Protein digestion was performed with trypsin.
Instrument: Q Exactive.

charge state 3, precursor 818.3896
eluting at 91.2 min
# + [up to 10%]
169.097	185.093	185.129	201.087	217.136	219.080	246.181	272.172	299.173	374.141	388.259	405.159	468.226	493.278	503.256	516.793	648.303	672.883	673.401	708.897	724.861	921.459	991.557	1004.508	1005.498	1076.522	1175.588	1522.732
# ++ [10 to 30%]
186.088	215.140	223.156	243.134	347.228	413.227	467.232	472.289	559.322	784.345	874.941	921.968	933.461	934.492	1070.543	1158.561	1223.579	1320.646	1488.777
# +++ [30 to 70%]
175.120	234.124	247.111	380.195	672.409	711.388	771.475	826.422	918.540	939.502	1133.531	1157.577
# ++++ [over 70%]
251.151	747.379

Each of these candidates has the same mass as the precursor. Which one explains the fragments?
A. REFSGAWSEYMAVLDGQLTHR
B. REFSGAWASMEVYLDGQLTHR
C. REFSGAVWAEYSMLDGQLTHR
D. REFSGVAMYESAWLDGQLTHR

REFSGAVWAEYSMLDGQLTHR, option C. Matched b and y ions by option: 6 for A, 6 for B, 14 for C and 6 for D.

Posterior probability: 0.90
Marked peaks: y1 175.120; y3 413.227; y6 711.388; y7 826.422; y8 939.502; y9 1070.543; y10 1157.577; y11 1320.646; b6 648.303; b7 747.379; b8 933.461; b8++ 467.232; b9 1004.508; b10 1133.531; internal-GQL 299.173